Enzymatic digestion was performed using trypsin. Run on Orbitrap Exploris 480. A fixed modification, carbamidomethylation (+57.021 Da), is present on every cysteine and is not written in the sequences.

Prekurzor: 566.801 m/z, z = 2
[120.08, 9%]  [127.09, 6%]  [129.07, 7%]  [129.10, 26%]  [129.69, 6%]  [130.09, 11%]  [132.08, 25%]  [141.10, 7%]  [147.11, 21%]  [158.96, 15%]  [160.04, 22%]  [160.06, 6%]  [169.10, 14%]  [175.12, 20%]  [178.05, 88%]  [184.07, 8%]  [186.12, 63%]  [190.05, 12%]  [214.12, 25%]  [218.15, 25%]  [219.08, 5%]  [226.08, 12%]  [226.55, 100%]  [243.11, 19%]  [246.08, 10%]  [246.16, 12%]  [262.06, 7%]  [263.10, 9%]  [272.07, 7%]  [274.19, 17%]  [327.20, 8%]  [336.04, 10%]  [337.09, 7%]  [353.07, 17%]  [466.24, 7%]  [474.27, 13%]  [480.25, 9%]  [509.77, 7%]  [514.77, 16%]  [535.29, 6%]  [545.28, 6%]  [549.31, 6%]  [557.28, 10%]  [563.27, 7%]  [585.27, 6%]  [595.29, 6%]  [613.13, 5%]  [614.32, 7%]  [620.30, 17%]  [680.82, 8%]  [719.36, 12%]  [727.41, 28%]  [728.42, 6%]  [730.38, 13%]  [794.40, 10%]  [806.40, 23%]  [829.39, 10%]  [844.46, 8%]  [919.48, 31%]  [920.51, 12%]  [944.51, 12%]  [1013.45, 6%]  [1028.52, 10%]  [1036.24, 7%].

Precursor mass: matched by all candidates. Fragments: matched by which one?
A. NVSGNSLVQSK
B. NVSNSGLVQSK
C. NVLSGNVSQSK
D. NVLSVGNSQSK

Option D: NVLSVGNSQSK.

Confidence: 99%
Marked peaks: 129.10 (y1-H2O), 130.09 (y1-NH3), 147.11 (y1), 186.12 (a2), 214.12 (b2), 327.20 (b3), 563.27 (y5), 620.30 (y6), 719.36 (y7), 806.40 (y8), 919.48 (y9)